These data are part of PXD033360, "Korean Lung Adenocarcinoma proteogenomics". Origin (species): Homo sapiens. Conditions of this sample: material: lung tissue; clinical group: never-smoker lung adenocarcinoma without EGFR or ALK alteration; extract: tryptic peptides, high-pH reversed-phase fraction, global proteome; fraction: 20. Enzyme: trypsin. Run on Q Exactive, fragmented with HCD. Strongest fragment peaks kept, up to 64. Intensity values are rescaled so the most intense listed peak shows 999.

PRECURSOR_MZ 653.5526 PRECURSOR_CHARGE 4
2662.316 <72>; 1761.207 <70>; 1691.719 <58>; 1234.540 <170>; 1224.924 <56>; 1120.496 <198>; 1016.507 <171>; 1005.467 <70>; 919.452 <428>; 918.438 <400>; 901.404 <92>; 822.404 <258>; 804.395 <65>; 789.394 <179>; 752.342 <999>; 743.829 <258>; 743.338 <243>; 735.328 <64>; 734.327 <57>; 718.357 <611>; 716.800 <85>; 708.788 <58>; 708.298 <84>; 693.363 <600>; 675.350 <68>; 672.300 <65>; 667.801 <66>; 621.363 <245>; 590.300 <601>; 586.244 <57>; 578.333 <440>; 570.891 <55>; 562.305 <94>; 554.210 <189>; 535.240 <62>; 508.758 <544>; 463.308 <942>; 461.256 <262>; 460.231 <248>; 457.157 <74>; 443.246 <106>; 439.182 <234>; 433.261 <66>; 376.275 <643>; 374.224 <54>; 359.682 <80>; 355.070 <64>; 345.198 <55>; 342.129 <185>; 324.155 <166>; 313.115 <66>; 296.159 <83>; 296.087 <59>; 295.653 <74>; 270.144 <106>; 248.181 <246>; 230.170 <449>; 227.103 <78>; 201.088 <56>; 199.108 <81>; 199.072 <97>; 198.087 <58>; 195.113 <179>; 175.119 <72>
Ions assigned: [(195.11, "internal PP"), (199.11, "internal PE-CO"), (201.09, "internal AE"), (227.10, "internal PE"), (230.17, "whole tag"), (324.16, "internal PPE"), (342.13, "internal PED"), (374.22, "b(2)"), (376.28, "y(1)"), (433.26, "a(3)"), (439.18, "internal PPED"), (443.25, "b(3)-H2O"), (457.16, "internal PEDD"), (460.23, "y(6) 2+"), (461.26, "b(3)"), (463.31, "y(2)"), (508.76, "y(7) 2+"), (554.21, "internal PPEDD"), (562.31, "a(4)"), (578.33, "y(3)"), (590.30, "b(4)"), (675.35, "y(4)-H2O"), (693.36, "y(4)"), (718.36, "b(5)"), (789.39, "b(6)"), (804.40, "y(5)-H2O"), (822.40, "y(5)"), (901.40, "b(7)-NH3"), (918.44, "b(7)"), (919.45, "y(6)"), (1005.47, "b(8)"), (1016.51, "y(7)"), (1120.50, "b(9)"), (1234.54, "b(10)")]
Interpretation: [+229.1629]-GSSEQAESDNM[+15.9949]DVPPEDDSK[+229.1629]
Match confidence: probable, 90%
Lower-ranked matches: none
Modifications: a TMT 6/10/11-plex tag on the N-terminus, oxidation on M11 and a TMT 6/10/11-plex tag on K20
Chemical formula: C99[13C]8H169N25[15N]2O46S
Bonds covered: 16 of 19
Protein's organism: Homo sapiens
Neutral mass: 2610.181 Da